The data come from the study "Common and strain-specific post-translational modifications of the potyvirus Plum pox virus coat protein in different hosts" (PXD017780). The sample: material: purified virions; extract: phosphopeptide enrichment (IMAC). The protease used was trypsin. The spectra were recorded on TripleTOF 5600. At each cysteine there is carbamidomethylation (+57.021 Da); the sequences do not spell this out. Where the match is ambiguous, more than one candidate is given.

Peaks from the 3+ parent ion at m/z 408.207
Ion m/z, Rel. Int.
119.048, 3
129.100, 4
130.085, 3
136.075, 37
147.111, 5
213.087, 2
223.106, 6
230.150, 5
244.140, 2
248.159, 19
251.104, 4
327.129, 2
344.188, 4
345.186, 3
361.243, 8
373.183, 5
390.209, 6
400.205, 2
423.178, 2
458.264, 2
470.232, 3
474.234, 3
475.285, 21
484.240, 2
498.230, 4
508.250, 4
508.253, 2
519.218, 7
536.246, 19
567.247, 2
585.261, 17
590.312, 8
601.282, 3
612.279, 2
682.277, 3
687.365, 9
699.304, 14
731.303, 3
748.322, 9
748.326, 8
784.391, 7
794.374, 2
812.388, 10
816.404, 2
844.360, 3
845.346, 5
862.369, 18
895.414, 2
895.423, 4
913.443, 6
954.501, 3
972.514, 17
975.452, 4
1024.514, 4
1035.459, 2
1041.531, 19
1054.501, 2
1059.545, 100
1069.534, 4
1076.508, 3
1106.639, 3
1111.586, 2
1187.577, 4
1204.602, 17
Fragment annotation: y1 at 147.11; y2 at 248.16; y3 at 361.24; y4 at 475.29; y5 at 590.31; y6 at 687.37; y6++ at 344.19; y7 at 816.40; y8 at 972.51; y9 at 1059.55; b2 at 251.10; b4 at 536.25; b6 at 748.33; b7 at 862.37; b8 at 975.45; b9 at 1076.51; y1-NH3 at 130.09; y2-H2O at 230.15; y4-NH3 at 458.26; y8-H2O at 954.50; y9-H2O at 1041.53; b4-NH3 at 519.22; b6-NH3 at 731.30; b7-H2O at 844.36; b7-NH3 at 845.35; b7-NH3++ at 423.18; a2 at 223.11; a4 at 508.25; internal-PD at 213.09; internal-SR at 244.14; internal-PDN at 327.13; internal-SRE at 373.18; internal-SREP at 470.23; internal-REPD at 498.23; immonium Y at 136.08
What it could be:
- YSREPDNITK	near certain, 99%
Mods: none
Molecular formula: C52H83N15O19
Theoretical neutral mass: 1221.5990 Da
Intensity explained: 72%
Bond coverage: 9 of 9
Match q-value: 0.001